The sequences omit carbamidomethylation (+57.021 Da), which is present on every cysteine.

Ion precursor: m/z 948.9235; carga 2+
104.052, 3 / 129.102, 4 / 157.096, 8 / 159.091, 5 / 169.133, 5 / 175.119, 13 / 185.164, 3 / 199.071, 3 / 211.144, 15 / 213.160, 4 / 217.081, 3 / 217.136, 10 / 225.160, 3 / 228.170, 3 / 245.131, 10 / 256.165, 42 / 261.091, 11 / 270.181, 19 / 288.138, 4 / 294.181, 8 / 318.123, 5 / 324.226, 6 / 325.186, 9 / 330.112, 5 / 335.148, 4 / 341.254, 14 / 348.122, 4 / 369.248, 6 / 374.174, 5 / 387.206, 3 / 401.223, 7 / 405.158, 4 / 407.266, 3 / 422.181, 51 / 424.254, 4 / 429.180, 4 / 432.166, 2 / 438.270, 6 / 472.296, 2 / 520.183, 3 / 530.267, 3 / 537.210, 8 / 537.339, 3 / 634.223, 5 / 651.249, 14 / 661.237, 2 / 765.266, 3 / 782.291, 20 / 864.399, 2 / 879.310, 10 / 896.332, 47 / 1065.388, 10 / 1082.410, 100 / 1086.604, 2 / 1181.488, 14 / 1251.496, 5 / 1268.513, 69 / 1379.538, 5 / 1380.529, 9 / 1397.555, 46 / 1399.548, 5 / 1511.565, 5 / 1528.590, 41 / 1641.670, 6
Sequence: VGVLMESVWNMNDSCR 0.99
Molecular formula: C78H125N23O26S3
Mass error: -0.2 ppm
Intensity explained: 88%
Bonds covered: 14 of 15
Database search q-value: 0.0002
Observed mass: 1895.832 Da
What each peak is: 104.052 immonium M | 129.102 a_2 | 157.096 b_2 | 159.091 immonium W | 175.119 y_1 | 185.164 VL-CO internal | 199.071 ES-H2O internal | 213.160 VL internal | 217.081 ES internal | 217.136 LM-CO internal | 228.170 a_3 | 245.131 LM internal | 256.165 b_3 | 261.091 ME internal | 270.181 GVL internal | 318.123 y_2-NH3 | 330.112 MES-H2O internal | 335.148 y_2 | 341.254 a_4 | 348.122 MES internal | 369.248 b_4 | 374.174 LME internal | 401.223 GVLM internal | 405.158 y_3-NH3 | 422.181 y_3 | 432.166 WNM internal | 520.183 y_4-NH3 | 537.210 y_4 | 634.223 y_5-NH3 | 651.249 y_5 | 765.266 y_6-NH3 | 782.291 y_6 | 879.310 y_7-NH3 | 896.332 y_7 | 1065.388 y_8-NH3 | 1082.410 y_8 | 1181.488 y_9 | 1251.496 y_10-NH3 | 1268.513 y_10 | 1379.538 y_11-H2O | 1380.529 y_11-NH3 | 1397.555 y_11 | 1511.565 y_12-NH3 | 1528.590 y_12 | 1641.670 y_13

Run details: The sample: material: cells. Proteolytic enzyme: trypsin. Analysis was carried out on Orbitrap Fusion Lumos.